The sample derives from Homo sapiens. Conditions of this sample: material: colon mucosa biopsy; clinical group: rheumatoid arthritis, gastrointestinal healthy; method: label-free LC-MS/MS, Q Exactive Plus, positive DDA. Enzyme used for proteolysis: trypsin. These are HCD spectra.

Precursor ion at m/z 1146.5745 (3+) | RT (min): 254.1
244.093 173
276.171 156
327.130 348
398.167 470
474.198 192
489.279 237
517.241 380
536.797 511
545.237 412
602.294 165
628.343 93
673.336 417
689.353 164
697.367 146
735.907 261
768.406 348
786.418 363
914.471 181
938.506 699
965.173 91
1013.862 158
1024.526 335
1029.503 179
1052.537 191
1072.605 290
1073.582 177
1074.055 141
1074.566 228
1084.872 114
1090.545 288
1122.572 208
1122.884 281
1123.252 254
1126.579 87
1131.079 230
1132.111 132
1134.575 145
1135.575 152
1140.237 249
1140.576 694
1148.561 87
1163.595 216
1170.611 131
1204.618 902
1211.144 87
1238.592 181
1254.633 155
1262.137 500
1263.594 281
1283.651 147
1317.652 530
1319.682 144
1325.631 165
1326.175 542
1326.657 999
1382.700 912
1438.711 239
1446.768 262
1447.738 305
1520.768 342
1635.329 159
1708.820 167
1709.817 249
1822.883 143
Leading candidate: APNDFKLQDFNVGDYIEAVLDRNLAENISR as its M+1 isotope
ID confidence: high
Competing matches: none in contention
PTMs: none
Molecular formula: C151H234N42O50
Backbone bonds with an ion: 14 of 29
Protein match: Glycogen phosphorylase, brain form (PYGB, P11216)
Position in protein: 249-278
Order not shown by the fragments: A1-D4, G13-D14, Y15-E17, A18-D21, R22-L24, A25-E26, N27-R30
Explained peaks:
ion	m/z
y4	489.279
y6	689.353
y9	1072.605
y9 2+	536.797
y13 2+	735.907
y16 2+	938.506
y18 2+	1024.526
y19 2+	1074.055
y20 2+	1131.079
y21 2+	1204.618
y22 2+	1262.137
y23 2+	1326.175
y24 2+	1382.700
y25 2+	1446.768
b4	398.167
b5	545.237
b6	673.336
b7	786.418
b8	914.471
b9	1029.503
y11-NH3	1283.651
y20-NH3 2+	1122.572
y23-NH3 2+	1317.652
b7-H2O	768.406
a5	517.241
prec-H2O 3+	1140.237
prec-NH3 3+	1140.576
internal QD	244.093
internal FK	276.171
internal PND	327.130
internal PNDF	474.198
internal PNDFK	602.294